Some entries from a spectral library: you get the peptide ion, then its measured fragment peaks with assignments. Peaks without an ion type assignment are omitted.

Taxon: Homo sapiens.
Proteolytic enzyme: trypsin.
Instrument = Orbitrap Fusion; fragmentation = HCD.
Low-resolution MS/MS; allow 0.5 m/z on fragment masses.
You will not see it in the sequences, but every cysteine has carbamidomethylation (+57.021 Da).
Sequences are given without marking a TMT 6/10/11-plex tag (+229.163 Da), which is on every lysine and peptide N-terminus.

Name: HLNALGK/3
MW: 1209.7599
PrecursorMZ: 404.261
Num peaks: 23
184.21 90 b1++
240.70 90 b2++
297.80 813 b3++
333.33 155 b4++
339.32 156 a1
366.31 31 y5++
367.30 767 b1
368.20 116 b1 13C
376.32 190 y1
377.28 36 y1 13C
433.35 999 y2
434.28 192 y2 13C
480.38 277 b2
481.29 70 b2 13C
546.45 229 y3
547.40 52 y3 13C
566.38 43 a3
576.32 100 b3-H2O
594.42 245 b3
595.40 63 b3 13C
617.48 69 y4
665.45 114 b4
666.51 41 b4 13C
Conf.: high, 99%

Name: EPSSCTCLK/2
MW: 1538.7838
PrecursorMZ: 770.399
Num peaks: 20
331.28 734 a1
359.28 999 b1
360.19 111 b1 13C
376.31 489 y1
489.40 181 y2
515.32 88 a3
543.42 162 b3
591.26 132 y8++
649.48 315 y3
750.48 166 y4
761.58 93 precursor-H2O++
790.39 118 b5
863.52 131 a6
910.58 159 y5
997.61 143 y6
1023.47 114 a7
1051.51 113 b7
1084.55 98 y7
1181.68 966 y8
1182.64 185 y8 13C
Conf.: high, 99%

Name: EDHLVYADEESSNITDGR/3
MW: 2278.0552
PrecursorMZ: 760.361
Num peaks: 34
175.19 66 y1
232.19 446 y2
306.31 793 b3++
347.27 58 y3
359.30 63 b1
362.93 661 b4++
412.48 381 b5++
448.30 89 y4
474.32 337 b2
475.27 107 b2 13C
493.76 73 b6++
561.34 76 y5
583.38 87 a3
587.06 87 b8++
611.39 999 b3
612.39 404 b3 13C
651.57 51 b9++
675.39 79 y6
696.46 86 a4
724.44 256 b4
725.41 129 b4 13C
762.41 129 y7
763.41 52 y7 13C
823.51 171 b5
824.59 102 b5 13C
849.46 193 y8
960.50 52 y9-H2O
978.56 136 y9
1089.61 52 y10-H2O
1107.62 140 y10
1108.55 114 y10 13C
1222.62 136 y11
1293.70 116 y12
1456.74 115 y13
Conf.: high, 99%

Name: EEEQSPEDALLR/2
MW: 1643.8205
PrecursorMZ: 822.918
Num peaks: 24
158.08 178 y1-NH3
175.22 790 y1
271.19 157 y2-NH3
331.16 260 a1
359.25 346 b1
383.32 162 y3-H2O
460.32 184 a2
472.35 999 y4
488.24 262 b2
587.42 234 y5
589.49 201 a3
617.34 332 b3
717.47 152 a4
745.49 430 b4
746.56 201 b4 13C
795.57 210 y7-H2O
832.45 598 b5
900.56 164 y8
1028.60 176 y9
1157.64 144 y10
1173.61 528 b8
1244.65 260 b9
1286.71 263 y11
1357.74 206 b10
Conf.: high, 99%

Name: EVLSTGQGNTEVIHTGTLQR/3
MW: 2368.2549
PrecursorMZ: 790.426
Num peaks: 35
175.09 352 y1
331.25 130 a1
359.20 425 b1
406.87 347 y7++
416.40 145 y3
430.30 193 a2
458.34 459 b2
501.52 241 b8++
571.43 663 b3
572.40 211 b3 13C
574.39 412 y5
575.37 188 y5 13C
609.16 295 b10++
627.84 151 y11++
640.38 188 b4-H2O
658.48 499 b4
659.51 183 b4 13C
675.48 719 y6
676.46 419 y6 13C
741.51 176 b5-H2O
759.49 370 b5
784.73 148 precursor-H2O+++
795.47 169 y7-NH3
798.55 144 b6-H2O
812.49 999 y7
813.51 659 y7 13C
816.54 311 b6
925.59 642 y8
944.59 354 b7
1001.66 187 b8
1024.67 384 y9
1025.72 267 y9 13C
1115.68 145 b9
1153.75 184 y10
1154.68 133 y10 13C
Conf.: high, 99%